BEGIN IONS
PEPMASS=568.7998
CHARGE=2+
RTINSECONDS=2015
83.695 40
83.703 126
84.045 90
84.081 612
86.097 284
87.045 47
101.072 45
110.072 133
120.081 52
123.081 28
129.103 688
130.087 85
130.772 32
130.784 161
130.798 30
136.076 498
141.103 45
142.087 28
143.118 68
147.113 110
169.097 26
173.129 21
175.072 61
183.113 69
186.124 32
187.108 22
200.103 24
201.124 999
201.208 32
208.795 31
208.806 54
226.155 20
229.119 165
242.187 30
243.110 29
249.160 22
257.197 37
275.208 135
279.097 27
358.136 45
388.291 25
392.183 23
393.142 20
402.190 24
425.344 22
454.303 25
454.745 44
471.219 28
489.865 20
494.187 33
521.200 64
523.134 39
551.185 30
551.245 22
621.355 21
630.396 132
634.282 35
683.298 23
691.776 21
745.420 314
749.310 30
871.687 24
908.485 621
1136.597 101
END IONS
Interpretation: DLYDNQIKK
Assignment confidence: firm, 99%
Modifications: none | Monoisotopic mass: 1135.5873 Da | Error: -2.0 ppm | Share of listed intensity explained: 77% | Source protein: Protein phosphatase 1 regulatory subunit 7 (PPP1R7, Q15435)
Assignments: imm(Q-NH3) = 84.045; imm(K-NH3) = 84.081; imm(L/I) = 86.097; imm(Q) = 101.072; y1-H2O = 129.103; y1-NH3 = 130.087; imm(Y) = 136.076; y1 = 147.113; a2 = 201.124; b2 = 229.119; internal-IK = 242.187; internal-NQ = 243.110; y2-H2O = 257.197; y2 = 275.208; internal-YD = 279.097; internal-DNQ = 358.136; y3 = 388.291; b3 = 392.183; internal-YDN = 393.142; y7^2+ = 454.745; internal-DNQI = 471.219; internal-YDNQ = 521.200; y5 = 630.396; y6 = 745.420; b6 = 749.310; y7 = 908.485; precursor = 1136.597

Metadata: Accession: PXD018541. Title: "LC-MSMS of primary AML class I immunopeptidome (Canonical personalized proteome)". The sample originates from Homo sapiens. Was there a digestion step? No, the peptides were measured without protease treatment. Spectra from Q Exactive HF.